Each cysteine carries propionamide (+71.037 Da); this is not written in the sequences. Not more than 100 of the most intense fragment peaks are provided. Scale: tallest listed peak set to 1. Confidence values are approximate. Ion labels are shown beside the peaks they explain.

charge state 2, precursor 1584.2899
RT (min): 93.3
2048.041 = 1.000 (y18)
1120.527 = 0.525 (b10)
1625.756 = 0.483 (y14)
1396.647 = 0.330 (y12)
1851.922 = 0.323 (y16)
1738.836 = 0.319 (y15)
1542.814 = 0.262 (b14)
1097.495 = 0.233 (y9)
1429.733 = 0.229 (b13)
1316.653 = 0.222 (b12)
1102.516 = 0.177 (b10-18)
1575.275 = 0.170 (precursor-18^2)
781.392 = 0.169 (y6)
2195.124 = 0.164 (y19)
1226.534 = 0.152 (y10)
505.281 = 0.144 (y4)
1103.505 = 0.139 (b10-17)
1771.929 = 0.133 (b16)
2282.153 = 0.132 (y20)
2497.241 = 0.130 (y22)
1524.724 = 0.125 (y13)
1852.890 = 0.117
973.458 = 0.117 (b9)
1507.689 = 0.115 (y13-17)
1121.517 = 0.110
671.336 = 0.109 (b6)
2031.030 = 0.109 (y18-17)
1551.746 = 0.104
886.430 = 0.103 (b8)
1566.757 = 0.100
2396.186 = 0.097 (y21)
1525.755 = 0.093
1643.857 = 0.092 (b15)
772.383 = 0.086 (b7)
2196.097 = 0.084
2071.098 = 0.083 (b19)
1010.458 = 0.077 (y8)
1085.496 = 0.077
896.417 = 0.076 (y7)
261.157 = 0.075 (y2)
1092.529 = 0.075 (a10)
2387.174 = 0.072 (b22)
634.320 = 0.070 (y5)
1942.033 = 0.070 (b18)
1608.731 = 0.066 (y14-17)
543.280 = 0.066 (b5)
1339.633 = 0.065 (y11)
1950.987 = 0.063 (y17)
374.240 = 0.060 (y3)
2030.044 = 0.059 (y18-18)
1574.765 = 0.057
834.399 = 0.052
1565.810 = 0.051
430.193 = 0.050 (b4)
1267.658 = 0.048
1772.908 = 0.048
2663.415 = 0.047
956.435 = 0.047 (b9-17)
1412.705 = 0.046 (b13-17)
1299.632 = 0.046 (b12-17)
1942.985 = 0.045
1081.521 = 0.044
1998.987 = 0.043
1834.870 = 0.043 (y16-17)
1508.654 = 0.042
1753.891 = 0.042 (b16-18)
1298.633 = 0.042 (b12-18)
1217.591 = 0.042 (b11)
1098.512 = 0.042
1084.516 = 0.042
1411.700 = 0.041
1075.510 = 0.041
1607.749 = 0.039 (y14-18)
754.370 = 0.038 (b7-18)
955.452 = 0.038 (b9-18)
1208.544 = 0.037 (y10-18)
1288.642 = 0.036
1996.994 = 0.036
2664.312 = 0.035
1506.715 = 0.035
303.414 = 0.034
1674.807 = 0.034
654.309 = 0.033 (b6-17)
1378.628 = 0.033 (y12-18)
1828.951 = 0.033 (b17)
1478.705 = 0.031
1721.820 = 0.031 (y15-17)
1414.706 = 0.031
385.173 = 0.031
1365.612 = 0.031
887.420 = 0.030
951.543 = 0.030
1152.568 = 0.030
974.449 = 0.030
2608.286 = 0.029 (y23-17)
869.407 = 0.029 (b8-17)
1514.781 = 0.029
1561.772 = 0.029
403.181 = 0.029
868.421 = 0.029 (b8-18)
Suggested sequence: GKEDLQTNSFPVLLTQGLESNDFEMLNK, probability 0.99
PTMs: none | Error: +5.1 ppm | Observed mass: 3166.565 Da | Residues the ladder does not order: G1-D4, N27-K28

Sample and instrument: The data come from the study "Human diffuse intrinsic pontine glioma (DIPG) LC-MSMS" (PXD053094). Species of origin: Homo sapiens. The sample: material: anti-Flag immunoprecipitate from whole-cell lysate; extract: Flag affinity pull-down, SDS-PAGE gel bands. Protease: trypsin. How were the spectra acquired? On Q Exactive HF, using HCD.